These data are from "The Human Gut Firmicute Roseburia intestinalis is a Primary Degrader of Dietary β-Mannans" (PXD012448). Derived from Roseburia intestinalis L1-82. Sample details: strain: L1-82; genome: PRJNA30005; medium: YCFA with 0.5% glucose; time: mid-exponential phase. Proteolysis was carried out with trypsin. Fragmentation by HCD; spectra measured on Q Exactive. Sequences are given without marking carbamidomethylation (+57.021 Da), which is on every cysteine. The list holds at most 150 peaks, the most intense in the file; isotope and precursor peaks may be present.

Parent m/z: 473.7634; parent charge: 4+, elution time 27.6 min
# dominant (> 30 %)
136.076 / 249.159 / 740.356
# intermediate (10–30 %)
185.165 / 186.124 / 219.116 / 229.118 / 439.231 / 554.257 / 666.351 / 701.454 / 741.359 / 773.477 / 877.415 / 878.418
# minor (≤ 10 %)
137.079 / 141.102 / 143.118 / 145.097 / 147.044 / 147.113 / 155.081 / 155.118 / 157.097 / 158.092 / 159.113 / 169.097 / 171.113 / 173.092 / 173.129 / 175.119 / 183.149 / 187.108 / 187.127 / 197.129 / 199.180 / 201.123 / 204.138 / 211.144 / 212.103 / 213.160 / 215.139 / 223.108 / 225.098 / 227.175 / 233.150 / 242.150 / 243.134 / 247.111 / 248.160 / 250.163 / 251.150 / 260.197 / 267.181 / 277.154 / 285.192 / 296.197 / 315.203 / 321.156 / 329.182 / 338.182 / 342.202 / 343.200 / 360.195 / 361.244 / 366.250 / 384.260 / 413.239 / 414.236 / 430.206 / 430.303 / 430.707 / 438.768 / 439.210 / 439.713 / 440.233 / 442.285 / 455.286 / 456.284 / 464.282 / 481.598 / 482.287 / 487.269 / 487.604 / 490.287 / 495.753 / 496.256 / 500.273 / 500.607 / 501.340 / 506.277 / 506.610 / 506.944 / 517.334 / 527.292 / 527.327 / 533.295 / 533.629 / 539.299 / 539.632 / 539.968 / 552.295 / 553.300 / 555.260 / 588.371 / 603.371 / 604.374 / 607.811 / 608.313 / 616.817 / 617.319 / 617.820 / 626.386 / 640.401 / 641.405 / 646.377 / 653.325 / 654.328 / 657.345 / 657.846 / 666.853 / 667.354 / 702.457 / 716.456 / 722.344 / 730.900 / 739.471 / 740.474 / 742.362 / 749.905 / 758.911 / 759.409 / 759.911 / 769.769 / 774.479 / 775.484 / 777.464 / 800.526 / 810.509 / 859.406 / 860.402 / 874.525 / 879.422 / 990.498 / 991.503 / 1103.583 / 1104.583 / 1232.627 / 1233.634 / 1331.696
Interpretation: YIVGKVELIHSVDTYR
Match probability: 0.99
Elemental formula: C87H138N22O25
Calculated mass: 1891.0203 Da
Precursor error: +2.2 ppm
Intensity explained: 72%
Cleavages seen: 14 of 15
Source protein: Pyridoxal phosphate homeostasis protein (RIL182_01928, C7GEA9)
Protein positions: 86-101
Species: Roseburia intestinalis
Ions assigned:
Imm-Y: 136.076
a2: 249.159
y6: 740.356
y7: 877.415
int(GK): 186.124
y6 isotope: 741.359
int(VE): 229.118
y3: 439.231
y4: 554.257
y7 isotope: 878.418
int(IV-CO): 185.165
y11++: 666.351
y5: 653.325
y11++ isotope: 666.853
int(VEL): 342.202
y13++: 758.911
y1: 175.119
y8: 990.498
Imm-Y isotope: 137.079
y13+++: 506.277
y7++ isotope: 439.713
y7++: 439.210
y13++ isotope: 759.409
a2 isotope: 250.163
b2: 277.154
y14+++: 539.299
int(VGK): 285.192
y10++: 616.817
y7-H2O++: 430.206
int(EL): 243.134
int(VGKV): 384.260
y10: 1232.627
y10-H2O++ isotope: 608.313
int(EL-CO): 215.139
int(VE-CO): 201.123
y8 isotope: 991.503
y10-H2O++: 607.811
y7-H2O++ isotope: 430.707
y10++ isotope: 617.319
y13++ 2nd isotope: 759.911
y9: 1103.583
y9++: 552.295
y14+++ isotope: 539.632
y4 isotope: 555.260
y11++ 2nd isotope: 667.354
y14+++ 2nd isotope: 539.968
y7-H2O: 859.406
y5 isotope: 654.328
y13+++ isotope: 506.610
int(SV-CO): 159.113
int(IH): 251.150
int(GKVE): 414.236
int(SV-H2O): 169.097
y13-H2O++: 749.905
y9 isotope: 1104.583
y2: 338.182
int(HS): 225.098
y8++: 495.753
y6 2nd isotope: 742.362
int(LI-CO): 199.180
int(IV): 213.160
int(VG): 157.097
y11-H2O++: 657.345
y3 isotope: 440.233
y7 2nd isotope: 879.422
y7-H2O isotope: 860.402
int(VELI): 455.286
y11-H2O++ isotope: 657.846
y13+++ 2nd isotope: 506.944
y10++ 2nd isotope: 617.820
y6-H2O: 722.344
y2-NH3: 321.156
y10 isotope: 1233.634
y12+++: 487.269
int(GK) isotope: 187.127
y11: 1331.696
y8++ isotope: 496.256
int(LI): 227.175
y1-NH3: 158.092
int(SV): 187.108
Probable second peptide in the scan: M[Oxidation]VISGALLK, charge 2, m/z 474.28; its peaks: y1 147.113, b2 247.111, y2 260.197, b3 360.195, y5 501.340, y6 588.371, y7 701.454, y8 800.526